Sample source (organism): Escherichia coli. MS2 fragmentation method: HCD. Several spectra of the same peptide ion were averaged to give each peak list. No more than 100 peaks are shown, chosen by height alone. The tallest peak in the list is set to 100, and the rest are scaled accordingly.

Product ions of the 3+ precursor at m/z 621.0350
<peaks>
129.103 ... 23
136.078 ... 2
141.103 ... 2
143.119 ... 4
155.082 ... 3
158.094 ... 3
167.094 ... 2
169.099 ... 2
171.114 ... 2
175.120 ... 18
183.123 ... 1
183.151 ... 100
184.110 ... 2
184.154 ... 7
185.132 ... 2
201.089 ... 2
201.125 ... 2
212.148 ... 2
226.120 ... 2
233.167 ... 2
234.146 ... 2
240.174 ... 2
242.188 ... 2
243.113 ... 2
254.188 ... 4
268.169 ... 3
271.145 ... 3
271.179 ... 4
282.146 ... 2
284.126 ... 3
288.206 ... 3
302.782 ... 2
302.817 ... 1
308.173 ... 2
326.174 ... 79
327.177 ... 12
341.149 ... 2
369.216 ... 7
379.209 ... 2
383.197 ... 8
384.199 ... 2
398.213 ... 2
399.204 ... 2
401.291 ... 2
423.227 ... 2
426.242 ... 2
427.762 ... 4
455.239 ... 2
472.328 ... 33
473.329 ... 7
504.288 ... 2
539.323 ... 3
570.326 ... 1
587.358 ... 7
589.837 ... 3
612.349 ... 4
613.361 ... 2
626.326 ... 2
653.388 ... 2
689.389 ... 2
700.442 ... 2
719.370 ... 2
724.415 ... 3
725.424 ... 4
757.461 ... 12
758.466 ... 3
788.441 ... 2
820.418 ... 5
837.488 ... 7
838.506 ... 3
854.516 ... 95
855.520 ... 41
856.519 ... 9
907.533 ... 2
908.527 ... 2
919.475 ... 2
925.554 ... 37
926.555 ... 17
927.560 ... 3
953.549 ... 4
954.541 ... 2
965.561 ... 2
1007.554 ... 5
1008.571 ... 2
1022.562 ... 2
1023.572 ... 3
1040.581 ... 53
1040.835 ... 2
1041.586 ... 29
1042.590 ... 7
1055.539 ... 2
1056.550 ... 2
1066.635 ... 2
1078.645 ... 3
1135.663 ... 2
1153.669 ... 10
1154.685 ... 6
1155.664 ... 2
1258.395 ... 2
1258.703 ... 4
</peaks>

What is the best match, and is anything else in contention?
IRVEIPIDAPGIDALLR (almost certain)

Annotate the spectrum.
| m/z | ion |
|---|---|
| 141.103 | int(AP-CO) |
| 143.119 | int(GI-CO) |
| 155.082 | int(PG) |
| 158.094 | y1-NH3 |
| 169.099 | int(AP) |
| 171.114 | int(GI) |
| 175.120 | y1 |
| 185.132 | int(AL) |
| 226.120 | int(APG) |
| 268.169 | int(PGI) |
| 271.179 | y2-NH3 |
| 284.126 | int(DAP) |
| 288.206 | y2 |
| 326.174 | int(PID) |
| 327.177 | int(PID) 13C |
| 341.149 | int(DAPG) |
| 383.197 | int(PGID) |
| 384.199 | int(PGID) 13C |
| 401.291 | y3 |
| 427.762 | y8^2 |
| 472.328 | y4 |
| 473.329 | y4 13C |
| 570.326 | y5-NH3 |
| 587.358 | y5 |
| 700.442 | y6 |
| 757.461 | y7 |
| 758.466 | y7 13C |
| 837.488 | y8-NH3 |
| 854.516 | y8 |
| 855.520 | y8 13C |
| 856.519 | y8 13C2 |
| 925.554 | y9 |
| 926.555 | y9 13C |
| 927.560 | y9 13C2 |
| 1022.562 | y10-H2O |
| 1040.581 | y10 |
| 1041.586 | y10 13C |
| 1042.590 | y10 13C2 |
| 1135.663 | y11-H2O |
| 1153.669 | y11 |
| 1154.685 | y11 13C |

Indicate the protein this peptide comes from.
Uncharacterized N-acetyltransferase YhbS (yhbS, P63417), residues 3 to 19.